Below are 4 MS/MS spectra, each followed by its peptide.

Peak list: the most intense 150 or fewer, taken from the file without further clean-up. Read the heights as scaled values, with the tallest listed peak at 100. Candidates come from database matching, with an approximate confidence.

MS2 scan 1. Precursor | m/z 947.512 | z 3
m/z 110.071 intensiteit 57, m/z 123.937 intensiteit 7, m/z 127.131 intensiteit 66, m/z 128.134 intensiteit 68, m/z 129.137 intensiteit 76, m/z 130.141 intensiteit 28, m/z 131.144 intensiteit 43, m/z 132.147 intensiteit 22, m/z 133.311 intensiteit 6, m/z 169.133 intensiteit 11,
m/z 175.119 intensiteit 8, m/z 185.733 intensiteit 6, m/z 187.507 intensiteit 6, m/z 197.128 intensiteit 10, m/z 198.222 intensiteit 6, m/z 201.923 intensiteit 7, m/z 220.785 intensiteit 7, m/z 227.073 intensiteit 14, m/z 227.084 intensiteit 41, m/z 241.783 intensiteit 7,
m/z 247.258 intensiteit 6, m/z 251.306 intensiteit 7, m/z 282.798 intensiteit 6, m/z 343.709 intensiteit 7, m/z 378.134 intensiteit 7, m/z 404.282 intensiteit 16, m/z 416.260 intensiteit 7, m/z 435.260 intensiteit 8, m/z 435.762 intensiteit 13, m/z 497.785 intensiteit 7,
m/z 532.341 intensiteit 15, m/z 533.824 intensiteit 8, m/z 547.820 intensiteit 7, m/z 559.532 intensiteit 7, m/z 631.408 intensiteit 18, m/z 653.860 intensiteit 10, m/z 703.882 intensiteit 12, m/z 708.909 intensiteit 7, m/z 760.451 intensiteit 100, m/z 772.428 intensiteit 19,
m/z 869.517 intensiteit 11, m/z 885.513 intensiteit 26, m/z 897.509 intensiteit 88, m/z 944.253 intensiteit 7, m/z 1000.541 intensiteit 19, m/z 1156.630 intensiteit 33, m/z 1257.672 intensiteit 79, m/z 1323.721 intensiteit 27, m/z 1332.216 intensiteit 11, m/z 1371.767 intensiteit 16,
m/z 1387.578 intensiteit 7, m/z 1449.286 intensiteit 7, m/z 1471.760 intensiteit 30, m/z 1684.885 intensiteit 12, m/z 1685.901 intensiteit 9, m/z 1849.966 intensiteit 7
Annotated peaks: 110.071 = H immonium, 127.131 = tag reporter, 128.134 = tag reporter, 129.137 = tag reporter, 130.141 = tag reporter, 131.144 = tag reporter, 132.147 = tag reporter, 169.133 = int(PV-CO), 175.119 = y1, 197.128 = int(PV), 378.134 = int(TEM(+15.99)), 404.282 = b1, 416.260 = y3, 497.785 = b6++, 532.341 = b2, 631.408 = b3, 760.451 = b4, 772.428 = y6, 869.517 = a5, 885.513 = y7, 897.509 = b5, 1000.541 = y8, 1156.630 = y10, 1257.672 = y11, 1323.721 = b9, 1684.885 = b12, 1685.901 = b12 isotope
Suggested sequence: (+304.21)-VQVEHPVTEM(+15.99)ITGVDIVQEQIR
ID confidence: confident

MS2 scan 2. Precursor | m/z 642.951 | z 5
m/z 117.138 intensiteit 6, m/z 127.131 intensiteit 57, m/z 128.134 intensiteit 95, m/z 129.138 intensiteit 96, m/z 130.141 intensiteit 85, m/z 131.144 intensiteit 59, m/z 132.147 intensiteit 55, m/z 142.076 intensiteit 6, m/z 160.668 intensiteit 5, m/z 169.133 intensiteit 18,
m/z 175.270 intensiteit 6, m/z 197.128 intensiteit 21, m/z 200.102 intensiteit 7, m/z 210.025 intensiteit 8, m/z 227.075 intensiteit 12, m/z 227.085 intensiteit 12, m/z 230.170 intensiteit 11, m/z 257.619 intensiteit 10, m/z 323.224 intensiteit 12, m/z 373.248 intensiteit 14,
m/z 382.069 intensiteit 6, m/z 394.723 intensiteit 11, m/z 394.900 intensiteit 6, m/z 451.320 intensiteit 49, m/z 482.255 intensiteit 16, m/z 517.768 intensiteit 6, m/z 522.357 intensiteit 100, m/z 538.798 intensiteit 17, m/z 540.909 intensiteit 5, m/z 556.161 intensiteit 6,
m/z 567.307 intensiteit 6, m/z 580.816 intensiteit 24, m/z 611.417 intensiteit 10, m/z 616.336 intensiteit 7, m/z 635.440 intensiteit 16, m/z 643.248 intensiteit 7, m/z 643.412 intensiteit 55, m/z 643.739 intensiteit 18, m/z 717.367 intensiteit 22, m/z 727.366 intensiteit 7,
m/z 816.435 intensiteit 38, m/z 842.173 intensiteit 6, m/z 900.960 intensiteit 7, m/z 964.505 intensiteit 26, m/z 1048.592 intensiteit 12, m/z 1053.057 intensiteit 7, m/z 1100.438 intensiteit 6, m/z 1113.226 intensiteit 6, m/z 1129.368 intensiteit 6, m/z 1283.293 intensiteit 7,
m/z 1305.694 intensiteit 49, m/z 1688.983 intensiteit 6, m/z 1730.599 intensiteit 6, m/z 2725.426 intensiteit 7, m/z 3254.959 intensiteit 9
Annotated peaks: 127.131 = tag reporter, 128.134 = tag reporter, 129.138 = tag reporter, 130.141 = tag reporter, 131.144 = tag reporter, 132.147 = tag reporter, 169.133 = int(PV-CO), 197.128 = int(PV), 200.102 = int(AQ), 451.320 = y1, 482.255 = b6++, 522.357 = y2, 538.798 = b7++, 635.440 = y3, 717.367 = b4, 816.435 = b5, 1305.694 = b10
Suggested sequence: (+304.21)-GSHMVFITAGM(+15.99)GGGTGTGAAPVVAQIAK(+304.21)
ID confidence: probable

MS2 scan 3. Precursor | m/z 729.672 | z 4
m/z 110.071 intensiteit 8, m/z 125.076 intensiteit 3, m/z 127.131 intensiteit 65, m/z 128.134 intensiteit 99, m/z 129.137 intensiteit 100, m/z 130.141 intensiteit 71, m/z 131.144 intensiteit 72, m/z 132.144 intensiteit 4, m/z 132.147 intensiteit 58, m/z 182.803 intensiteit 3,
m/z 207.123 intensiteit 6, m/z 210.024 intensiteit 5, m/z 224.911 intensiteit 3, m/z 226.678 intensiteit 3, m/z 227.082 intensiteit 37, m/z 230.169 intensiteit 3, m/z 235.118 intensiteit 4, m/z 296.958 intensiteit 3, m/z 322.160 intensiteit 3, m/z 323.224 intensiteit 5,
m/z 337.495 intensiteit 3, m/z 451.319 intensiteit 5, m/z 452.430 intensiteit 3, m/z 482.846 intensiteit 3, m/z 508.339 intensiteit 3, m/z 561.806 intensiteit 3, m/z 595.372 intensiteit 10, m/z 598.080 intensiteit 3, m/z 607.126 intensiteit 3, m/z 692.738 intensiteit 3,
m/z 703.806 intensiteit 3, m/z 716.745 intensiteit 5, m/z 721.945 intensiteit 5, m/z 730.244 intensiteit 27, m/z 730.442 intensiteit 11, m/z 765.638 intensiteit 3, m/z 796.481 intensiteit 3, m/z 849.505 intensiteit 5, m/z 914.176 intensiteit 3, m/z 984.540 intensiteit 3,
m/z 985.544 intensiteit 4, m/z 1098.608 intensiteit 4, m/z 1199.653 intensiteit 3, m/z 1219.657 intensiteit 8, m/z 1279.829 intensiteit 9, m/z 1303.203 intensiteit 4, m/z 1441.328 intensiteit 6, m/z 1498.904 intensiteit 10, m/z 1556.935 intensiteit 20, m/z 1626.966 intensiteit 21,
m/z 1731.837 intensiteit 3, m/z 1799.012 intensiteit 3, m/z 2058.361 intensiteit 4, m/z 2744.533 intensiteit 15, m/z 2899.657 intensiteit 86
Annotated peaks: 110.071 = H immonium, 127.131 = tag reporter, 128.134 = tag reporter, 129.137 = tag reporter, 130.141 = tag reporter, 131.144 = tag reporter, 132.144 = tag reporter, 132.147 = tag reporter, 451.319 = y1, 508.339 = y2, 595.372 = y3, 849.505 = b11++, 984.540 = y8, 1498.904 = b8, 1626.966 = b10
Suggested sequence: (+304.21)-K(+304.21)IIVDTYGGAAPHGGGAFSGK(+304.21)
ID confidence: probable

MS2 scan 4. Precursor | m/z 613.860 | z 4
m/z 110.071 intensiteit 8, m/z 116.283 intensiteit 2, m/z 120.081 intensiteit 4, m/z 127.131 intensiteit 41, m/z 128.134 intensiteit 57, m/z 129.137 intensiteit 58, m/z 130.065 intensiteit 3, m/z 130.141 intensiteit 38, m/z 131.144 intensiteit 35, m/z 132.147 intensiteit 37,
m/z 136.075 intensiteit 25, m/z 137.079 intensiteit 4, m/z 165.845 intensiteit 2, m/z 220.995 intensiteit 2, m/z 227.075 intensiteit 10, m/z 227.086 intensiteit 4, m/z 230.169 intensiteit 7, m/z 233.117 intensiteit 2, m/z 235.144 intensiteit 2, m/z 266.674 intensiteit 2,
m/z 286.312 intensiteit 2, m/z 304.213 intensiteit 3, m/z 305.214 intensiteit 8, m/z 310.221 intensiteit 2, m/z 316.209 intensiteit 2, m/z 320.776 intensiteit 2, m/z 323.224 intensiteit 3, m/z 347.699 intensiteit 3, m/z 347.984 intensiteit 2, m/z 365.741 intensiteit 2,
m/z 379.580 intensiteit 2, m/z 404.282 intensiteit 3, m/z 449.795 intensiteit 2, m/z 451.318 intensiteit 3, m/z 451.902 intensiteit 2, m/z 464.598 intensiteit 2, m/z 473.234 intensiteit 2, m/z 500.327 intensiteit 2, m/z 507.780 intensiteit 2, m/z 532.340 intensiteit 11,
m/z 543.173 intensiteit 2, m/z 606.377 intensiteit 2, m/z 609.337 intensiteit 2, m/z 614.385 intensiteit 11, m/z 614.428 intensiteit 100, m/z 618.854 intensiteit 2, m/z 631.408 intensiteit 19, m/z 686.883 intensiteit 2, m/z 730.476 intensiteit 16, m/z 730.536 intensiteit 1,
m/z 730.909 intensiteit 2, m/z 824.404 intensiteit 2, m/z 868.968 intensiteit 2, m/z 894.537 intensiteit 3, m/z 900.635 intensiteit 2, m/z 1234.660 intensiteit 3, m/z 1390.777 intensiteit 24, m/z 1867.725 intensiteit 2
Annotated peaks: 127.131 = tag reporter, 128.134 = tag reporter, 129.137 = tag reporter, 130.141 = tag reporter, 131.144 = tag reporter, 132.147 = tag reporter, 136.075 = Y immonium, 137.079 = Y immonium isotope, 304.213 = y2++, 305.214 = cleaved tag, 404.282 = b1, 532.340 = b2, 631.408 = b3, 686.883 = y11-NH3++, 730.476 = b4, 730.909 = y12++
Suggested sequence: (+304.21)-VQVVYVAPGNGGTALDK(+304.21)R
ID confidence: probable

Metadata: Cleavage enzyme: trypsin. Instrument | Orbitrap Exploris 480. Note that fragments of known charge are reported as if singly charged.